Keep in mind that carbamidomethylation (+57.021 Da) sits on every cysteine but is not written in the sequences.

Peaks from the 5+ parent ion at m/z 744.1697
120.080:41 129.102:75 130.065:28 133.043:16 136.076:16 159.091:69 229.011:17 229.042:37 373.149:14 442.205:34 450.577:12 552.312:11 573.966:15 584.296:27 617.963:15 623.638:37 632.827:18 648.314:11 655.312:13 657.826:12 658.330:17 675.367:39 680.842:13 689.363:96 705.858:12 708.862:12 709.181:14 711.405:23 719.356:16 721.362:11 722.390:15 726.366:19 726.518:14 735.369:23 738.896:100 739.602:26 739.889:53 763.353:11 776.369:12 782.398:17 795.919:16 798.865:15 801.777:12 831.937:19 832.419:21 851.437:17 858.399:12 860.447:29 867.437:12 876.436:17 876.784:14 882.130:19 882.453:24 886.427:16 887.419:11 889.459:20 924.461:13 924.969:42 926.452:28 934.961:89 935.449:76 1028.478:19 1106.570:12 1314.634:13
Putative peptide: KSGTRVDHQTGPIVWGEPGTNGQHAFYQLIHQGT, 0.90
Chemical formula: C164H246N50O50 | Calculated mass: 3715.8244 Da | Precursor error: -3.3 ppm | Backbone bonds with an ion: 11 of 33 | Source protein: Glucose-6-phosphate isomerase (GPI, P06744) | Organism: Homo sapiens | Observed mass: 3715.812 Da | Stretches of unproven order: K1-G11, G19-Q23, H24-A25, F26-I30, H31-T34
Assignments: 442.205 = y4; 1106.570 = y9; 657.826 = y11^2+ +HA; 886.427 = y16^2+; 934.961 = y17^2+ +P; 623.638 = y17^3+; 584.296 = b11^2+; 632.827 = b12^2+ +P; 689.363 = b13^2+ +I; 738.896 = b14^2+ +V; 831.937 = b15^2+ +W; 860.447 = b16^2+ +G; 573.966 = b16^3+; 924.969 = b17^2+ +E; 926.452 = y17-NH3^2+; 680.842 = b13-NH3^2+; 851.437 = b16-H2O^2+; 373.149 = internal WGE; 120.080 = F immonium; 136.076 = Y immonium; 159.091 = W immonium; 658.330 = y11^2+ iso1

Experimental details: Sample source (organism): Homo sapiens. Proteins were cut into peptides with Lys-N. The spectra come from Orbitrap Eclipse, and fragmentation was by HCD.